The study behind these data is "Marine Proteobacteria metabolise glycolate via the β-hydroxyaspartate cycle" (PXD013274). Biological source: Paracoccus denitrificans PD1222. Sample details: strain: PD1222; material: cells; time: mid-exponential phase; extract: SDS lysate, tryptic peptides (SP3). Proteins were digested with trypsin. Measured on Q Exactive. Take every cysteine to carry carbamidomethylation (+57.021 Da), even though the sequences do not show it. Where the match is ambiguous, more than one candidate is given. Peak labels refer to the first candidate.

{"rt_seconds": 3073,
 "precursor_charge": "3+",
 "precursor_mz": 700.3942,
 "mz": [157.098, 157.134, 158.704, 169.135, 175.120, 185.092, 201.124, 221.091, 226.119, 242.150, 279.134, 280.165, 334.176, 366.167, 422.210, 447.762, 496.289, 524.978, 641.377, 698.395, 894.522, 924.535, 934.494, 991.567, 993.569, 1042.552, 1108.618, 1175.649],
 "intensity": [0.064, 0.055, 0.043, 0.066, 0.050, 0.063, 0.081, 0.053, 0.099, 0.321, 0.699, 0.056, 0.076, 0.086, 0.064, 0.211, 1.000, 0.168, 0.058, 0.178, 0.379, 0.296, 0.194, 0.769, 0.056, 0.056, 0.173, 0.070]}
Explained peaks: 175.120 = y1 +R, 641.377 = y6, 698.395 = y7 +G, 894.522 = y9 +PV, 447.762 = y9^2+, 991.567 = y10 +P, 496.289 = y10^2+, 1175.649 = y12 +PS, 242.150 = b2 +LQ, 924.535 = b9, 1108.618 = b11 +PS, 157.098 = int VG, 185.092 = int PS, 226.119 = int GPA
Rank 1: LQIKAGQANPSPPVGPALGQR
Match confidence: 0.90
Formula: C92H155N29O27
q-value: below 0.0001
Taxon: Paracoccus denitrificans
Measured neutral mass: 2098.161 Da